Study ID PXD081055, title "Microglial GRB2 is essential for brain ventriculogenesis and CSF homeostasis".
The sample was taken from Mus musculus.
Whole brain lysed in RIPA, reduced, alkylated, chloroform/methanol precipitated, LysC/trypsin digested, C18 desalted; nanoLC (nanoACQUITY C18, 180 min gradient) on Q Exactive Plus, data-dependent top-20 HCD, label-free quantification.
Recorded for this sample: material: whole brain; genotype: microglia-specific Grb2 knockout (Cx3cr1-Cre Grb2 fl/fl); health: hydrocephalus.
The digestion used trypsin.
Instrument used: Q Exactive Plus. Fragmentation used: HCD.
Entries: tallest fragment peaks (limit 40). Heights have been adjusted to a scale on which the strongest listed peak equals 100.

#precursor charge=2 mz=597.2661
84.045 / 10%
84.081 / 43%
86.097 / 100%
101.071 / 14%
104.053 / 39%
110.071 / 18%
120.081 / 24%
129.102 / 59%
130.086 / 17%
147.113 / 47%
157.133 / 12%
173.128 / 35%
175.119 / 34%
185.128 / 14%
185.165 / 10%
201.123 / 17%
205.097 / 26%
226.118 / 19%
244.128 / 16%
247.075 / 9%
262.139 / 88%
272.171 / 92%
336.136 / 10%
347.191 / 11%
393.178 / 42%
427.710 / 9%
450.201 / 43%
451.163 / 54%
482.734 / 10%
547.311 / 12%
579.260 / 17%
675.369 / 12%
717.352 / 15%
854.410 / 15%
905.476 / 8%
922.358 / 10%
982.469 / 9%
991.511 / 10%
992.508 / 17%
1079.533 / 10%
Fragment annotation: y1 (175.119); y2 (272.171); b8 (922.358); b2-NH3 (226.118); immonium K-NH3 (84.081); immonium M (104.053)
Top hit: KNMMAAC(+57.02)DPR (prob. 0.50)